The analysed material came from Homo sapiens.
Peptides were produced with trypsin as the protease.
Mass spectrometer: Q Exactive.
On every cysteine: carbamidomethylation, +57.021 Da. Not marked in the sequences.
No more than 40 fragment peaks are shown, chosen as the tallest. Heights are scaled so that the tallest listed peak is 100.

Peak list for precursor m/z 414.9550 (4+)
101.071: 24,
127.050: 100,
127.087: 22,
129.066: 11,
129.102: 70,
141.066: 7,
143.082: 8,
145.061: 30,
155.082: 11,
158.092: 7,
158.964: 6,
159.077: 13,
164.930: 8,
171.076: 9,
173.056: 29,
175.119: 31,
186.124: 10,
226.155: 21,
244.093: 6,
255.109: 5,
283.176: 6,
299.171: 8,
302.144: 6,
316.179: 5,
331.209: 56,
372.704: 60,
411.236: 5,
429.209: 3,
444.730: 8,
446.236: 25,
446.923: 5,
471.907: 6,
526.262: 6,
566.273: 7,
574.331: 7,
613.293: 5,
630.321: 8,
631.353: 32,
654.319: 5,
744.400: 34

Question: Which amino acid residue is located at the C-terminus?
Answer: Arginine, R.

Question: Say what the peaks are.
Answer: 101.071 = internal-AG-CO; 127.087 = internal-GP-CO; 129.066 = internal-AG; 143.082 = internal-P(ox)G-CO; 145.061 = a2; 155.082 = internal-GP; 158.092 = y1-NH3; 171.076 = internal-P(ox)G; 173.056 = b2; 175.119 = y1; 186.124 = internal-KG; 226.155 = internal-PK; 244.093 = b3; 283.176 = internal-GPK; 299.171 = internal-P(ox)GK; 316.179 = y6^2; 331.209 = y3; 372.704 = y7^2; 429.209 = y4-NH3; 444.730 = y9^2; 446.236 = y4; 471.907 = y15^3; 526.262 = b6; 566.273 = y12^2; 574.331 = y5; 630.321 = y13^2; 631.353 = y6; 654.319 = b8; 744.400 = y7

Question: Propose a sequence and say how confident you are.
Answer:
* GDAGPKGADGSP(ox)GKDGVR	0.90

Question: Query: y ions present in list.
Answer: y1, y3, y4, y5, y6, y7, y9, y12, y13 and y15.